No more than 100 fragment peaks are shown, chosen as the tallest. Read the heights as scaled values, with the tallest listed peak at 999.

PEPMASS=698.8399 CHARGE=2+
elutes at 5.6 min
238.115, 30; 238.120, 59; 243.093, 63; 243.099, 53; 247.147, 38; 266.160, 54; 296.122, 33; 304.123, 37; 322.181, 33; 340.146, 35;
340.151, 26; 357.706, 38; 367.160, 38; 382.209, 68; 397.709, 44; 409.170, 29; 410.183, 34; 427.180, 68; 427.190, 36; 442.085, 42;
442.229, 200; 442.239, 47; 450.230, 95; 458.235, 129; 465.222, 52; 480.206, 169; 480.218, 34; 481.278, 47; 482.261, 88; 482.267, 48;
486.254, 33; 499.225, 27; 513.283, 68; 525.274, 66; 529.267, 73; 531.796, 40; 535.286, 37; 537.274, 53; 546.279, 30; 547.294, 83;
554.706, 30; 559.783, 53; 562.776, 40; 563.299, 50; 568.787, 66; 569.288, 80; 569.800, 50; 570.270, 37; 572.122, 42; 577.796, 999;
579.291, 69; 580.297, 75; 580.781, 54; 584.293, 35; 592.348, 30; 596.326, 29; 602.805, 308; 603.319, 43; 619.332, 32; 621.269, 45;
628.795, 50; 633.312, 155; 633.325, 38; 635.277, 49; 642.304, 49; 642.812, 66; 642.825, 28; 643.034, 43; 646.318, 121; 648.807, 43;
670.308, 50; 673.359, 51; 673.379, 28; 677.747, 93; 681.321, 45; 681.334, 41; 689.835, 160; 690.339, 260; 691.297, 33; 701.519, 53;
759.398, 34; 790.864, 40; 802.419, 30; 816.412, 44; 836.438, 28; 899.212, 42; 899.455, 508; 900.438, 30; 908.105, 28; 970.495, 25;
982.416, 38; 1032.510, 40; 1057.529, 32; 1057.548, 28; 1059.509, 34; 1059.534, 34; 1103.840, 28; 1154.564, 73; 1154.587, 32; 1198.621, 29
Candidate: (ac)-AEPSAPESKHKSS
Confidence in the match: near certain
Calculated mass: 1395.6630 Da; Precursor error: +1.6 ppm; Backbone bonds with an ion: 10 of 12; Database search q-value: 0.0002; Protein: Dolichyl-diphosphooligosaccharide--protein glycosyltransferase subunit STT3B (Stt3b, Q3TDQ1); Protein positions: 2-14; Species: Mus musculus
Ion assignments:
y4 458.235
y6 +SK 673.359
y7 +E 802.419
y8 +P 899.455
y8(2+) 450.230
y9 +A 970.495
y10 +S 1057.529
y10(2+) 529.267
y11 +P 1154.587
y11(2+) 577.796
y12(2+) +E 642.304
b2 +(ac)-AE 243.099
b3 +P 340.151
b4 +S 427.180
b11(2+) 602.805
b12(2+) +S 646.318
y11-18(2+) 568.787
y11-17(2+) 569.288
y12-18(2+) 633.312
b4-18 409.170
b5-18 480.206
parent-18(2+) 689.835
parent-17(2+) 690.339
internal KH 266.160
internal PESK 442.229
internal PESKH 579.291

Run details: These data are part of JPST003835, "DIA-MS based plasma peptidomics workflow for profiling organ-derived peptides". The analysed material came from Mus musculus. Sample details: material: kidney; extract: endogenous peptide extract. No protease digestion was performed before the peptides were measured. The spectra were recorded on timsTOF HT.